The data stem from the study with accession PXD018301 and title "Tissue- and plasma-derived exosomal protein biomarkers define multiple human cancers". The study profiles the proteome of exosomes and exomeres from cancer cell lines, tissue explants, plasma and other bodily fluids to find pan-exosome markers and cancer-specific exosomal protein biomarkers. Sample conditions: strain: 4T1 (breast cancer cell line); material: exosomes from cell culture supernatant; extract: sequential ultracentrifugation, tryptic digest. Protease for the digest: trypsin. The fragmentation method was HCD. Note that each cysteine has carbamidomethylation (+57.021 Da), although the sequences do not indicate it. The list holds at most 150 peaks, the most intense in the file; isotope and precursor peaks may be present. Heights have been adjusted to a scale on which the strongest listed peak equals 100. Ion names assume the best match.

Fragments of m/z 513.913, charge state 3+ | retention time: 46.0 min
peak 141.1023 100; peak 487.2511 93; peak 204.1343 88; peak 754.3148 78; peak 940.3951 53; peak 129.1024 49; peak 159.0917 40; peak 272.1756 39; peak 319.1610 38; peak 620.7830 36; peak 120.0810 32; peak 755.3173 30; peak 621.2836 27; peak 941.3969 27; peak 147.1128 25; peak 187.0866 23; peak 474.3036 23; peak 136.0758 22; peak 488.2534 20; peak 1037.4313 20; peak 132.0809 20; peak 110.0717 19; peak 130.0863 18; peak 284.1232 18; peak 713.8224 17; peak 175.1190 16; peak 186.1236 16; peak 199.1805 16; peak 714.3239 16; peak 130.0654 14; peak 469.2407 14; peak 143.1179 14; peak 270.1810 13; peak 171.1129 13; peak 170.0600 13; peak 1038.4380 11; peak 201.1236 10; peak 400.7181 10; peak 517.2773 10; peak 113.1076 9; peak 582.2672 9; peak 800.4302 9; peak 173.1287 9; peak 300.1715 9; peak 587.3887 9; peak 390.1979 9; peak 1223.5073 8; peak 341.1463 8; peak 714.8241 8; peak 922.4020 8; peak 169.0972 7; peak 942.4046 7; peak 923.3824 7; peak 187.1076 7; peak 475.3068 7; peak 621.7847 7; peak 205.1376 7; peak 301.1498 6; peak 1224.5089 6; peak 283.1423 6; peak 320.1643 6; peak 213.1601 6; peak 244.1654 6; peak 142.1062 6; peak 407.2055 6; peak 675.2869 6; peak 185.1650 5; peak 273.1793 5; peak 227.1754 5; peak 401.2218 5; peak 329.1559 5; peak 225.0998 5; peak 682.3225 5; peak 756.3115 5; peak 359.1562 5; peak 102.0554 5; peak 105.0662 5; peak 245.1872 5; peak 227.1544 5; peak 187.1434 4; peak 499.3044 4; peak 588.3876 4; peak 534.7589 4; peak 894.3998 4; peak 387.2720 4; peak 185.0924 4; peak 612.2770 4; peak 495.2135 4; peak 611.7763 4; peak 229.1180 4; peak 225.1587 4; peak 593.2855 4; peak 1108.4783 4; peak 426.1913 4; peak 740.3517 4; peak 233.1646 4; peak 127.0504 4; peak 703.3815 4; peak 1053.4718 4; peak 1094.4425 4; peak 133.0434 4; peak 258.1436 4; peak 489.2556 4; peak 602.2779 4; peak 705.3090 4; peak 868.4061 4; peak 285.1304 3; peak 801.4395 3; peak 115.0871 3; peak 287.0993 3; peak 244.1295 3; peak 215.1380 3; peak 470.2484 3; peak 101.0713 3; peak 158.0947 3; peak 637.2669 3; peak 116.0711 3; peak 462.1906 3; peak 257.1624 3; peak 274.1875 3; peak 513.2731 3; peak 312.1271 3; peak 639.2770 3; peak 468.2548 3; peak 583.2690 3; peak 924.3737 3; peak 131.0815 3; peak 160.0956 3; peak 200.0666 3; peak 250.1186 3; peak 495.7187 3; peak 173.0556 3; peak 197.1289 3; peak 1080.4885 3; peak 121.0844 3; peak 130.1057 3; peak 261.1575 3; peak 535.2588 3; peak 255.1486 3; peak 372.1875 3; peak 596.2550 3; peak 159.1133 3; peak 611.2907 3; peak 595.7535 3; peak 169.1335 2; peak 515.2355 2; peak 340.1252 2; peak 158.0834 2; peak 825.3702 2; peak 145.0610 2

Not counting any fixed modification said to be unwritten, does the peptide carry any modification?
Yes. Modification list: deamidation on N11.

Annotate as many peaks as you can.
147.1128 is y1+ +K; 204.1343 is y2+ +G; 319.1610 is y3+ +N(+0.98); 390.1979 is y4+ +A; 487.2511 is y5+ +P; 244.1295 is y5++; 602.2779 is y6+ +D; 534.7589 is y9++ +RYF; 620.7830 is y11++ +GD; 713.8224 is y12++ +W; 300.1715 is b2+ +LW; 1053.4718 is b8+; 611.2907 is b10++ +PA; 129.1024 is y1-H2O+; 130.0863 is y1-NH3+; 186.1236 is y2-H2O+; 187.1076 is y2-NH3+; 301.1498 is y3-H2O+; 372.1875 is y4-H2O+; 187.0866 is y4-NH3++; 894.3998 is y8-H2O+; 611.7763 is y11-H2O++; 705.3090 is y12-NH3++; 272.1756 is a2+; 284.1232 is internal DPA; 329.1559 is internal GDR; 341.1463 is internal PAN(+0.98)G; 515.2355 is internal WGDR; 582.2672 is internal DRYF; 120.0810 is imm. F; 136.0758 is imm. Y; 159.0917 is imm. W; 121.0844 is imm. F isotope; 130.1057 is y1-H2O+ isotope; 160.0956 is imm. W isotope; 205.1376 is y2+ isotope; 273.1793 is a2+ isotope; 320.1643 is y3+ isotope; 488.2534 is y5+ isotope; 489.2556 is y5+ 2nd isotope; 535.2588 is y9++ isotope; 583.2690 is internal DRYF isotope; 612.2770 is y11-H2O++ isotope; 621.2836 is y11++ isotope; 621.7847 is y11++ 2nd isotope; 714.3239 is y12++ isotope; 714.8241 is y12++ 2nd isotope

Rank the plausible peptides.
  LWGDRYFDPAN(+0.98)GK | 0.99